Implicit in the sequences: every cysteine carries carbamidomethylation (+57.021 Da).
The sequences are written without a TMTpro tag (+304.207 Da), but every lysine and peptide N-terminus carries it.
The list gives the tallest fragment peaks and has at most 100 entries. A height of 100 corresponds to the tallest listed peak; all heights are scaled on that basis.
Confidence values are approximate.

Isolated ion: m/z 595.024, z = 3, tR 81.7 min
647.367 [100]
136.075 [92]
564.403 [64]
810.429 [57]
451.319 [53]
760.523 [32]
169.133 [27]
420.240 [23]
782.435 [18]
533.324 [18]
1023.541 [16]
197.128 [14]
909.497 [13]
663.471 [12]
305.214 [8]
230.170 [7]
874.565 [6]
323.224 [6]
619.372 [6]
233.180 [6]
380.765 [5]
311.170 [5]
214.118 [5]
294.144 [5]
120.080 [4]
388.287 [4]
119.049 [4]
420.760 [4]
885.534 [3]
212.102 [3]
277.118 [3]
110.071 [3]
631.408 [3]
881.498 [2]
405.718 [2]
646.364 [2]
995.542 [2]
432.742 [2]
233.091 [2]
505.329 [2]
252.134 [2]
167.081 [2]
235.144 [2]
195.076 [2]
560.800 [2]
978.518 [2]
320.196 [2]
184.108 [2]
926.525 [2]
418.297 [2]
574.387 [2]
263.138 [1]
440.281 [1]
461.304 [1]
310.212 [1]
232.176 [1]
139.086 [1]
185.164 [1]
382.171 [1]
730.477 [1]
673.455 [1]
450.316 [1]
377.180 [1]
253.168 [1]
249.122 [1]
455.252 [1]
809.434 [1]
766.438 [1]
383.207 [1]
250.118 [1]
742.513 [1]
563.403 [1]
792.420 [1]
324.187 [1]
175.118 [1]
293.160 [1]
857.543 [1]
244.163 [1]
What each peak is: 136.08: Imm-Y, 169.13: internal PV-CO, 184.11: internal NP-CO, 197.13: internal PV, 212.10: internal NP, 214.12: internal VN, 235.14: internal YV-CO, 263.14: internal YV, 305.21: cleaved tag, 310.21: internal PVI, 311.17: internal VNP, 377.18: internal NYV, 380.77: y4++, 420.24: b1, 451.32: y1, 505.33: a2, 533.32: b2, 564.40: y2, 619.37: a3, 647.37: b3, 663.47: y3, 742.51: y4-H2O, 760.52: y4, 782.44: a4, 792.42: b4-H2O, 810.43: b4, 857.54: y5-NH3, 874.57: y5, 881.50: a5, 909.50: b5, 995.54: a6, 1023.54: b6
Best hit: DINYVNPVIK
Confidence in the match: secure
Modified residues: only the fixed ones
Chemical formula: C70[13C]14H137N15[15N]4O22
Monoisotopic mass: 1782.0537 Da
Bonds covered: 9 of 9
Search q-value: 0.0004
From protein: Complement C5 (C5, P01031)
Residues: 1263-1272
Stretches of unproven order: none

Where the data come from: Origin (species): Homo sapiens. Proteins were digested with trypsin. For these measurements the instrument was Orbitrap Exploris 480 and fragmentation was done by HCD.